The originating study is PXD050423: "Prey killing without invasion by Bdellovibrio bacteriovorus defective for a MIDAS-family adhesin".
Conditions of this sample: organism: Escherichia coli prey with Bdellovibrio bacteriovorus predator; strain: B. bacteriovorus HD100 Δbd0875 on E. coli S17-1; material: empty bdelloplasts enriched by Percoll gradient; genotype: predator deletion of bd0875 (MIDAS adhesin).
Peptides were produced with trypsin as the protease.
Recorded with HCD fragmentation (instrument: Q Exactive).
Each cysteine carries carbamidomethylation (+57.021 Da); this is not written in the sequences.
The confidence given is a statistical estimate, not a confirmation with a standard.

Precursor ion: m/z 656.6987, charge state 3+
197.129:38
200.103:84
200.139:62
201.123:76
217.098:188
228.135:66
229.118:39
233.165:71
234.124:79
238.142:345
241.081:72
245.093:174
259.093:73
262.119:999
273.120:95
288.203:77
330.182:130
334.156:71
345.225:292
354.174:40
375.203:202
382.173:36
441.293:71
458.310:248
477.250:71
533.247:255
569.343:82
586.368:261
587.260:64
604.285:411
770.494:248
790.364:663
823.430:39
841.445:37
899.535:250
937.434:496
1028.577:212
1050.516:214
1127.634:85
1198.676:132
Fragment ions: y2 +IR = 288.203, y3 +G = 345.225, y4 +L = 458.310, y5 +Q = 586.368, y7 +LA = 770.494, y8 +E = 899.535, y9 +E = 1028.577, y10 +V = 1127.634, y11 +A = 1198.676, b3 +GIG = 228.135, b10 = 841.445, y5-17 = 569.343, b10-18 = 823.430, a3 = 200.139
Match: GIGGPSTSIAVEELAQLGIR - very high, 99%
PTMs: none; Calculated mass: 1967.0688 Da; Precursor mass error: +2.8 ppm; Matched intensity: 29%; Observed mass: 1967.074 Da; Termini: one end was not made by the enzyme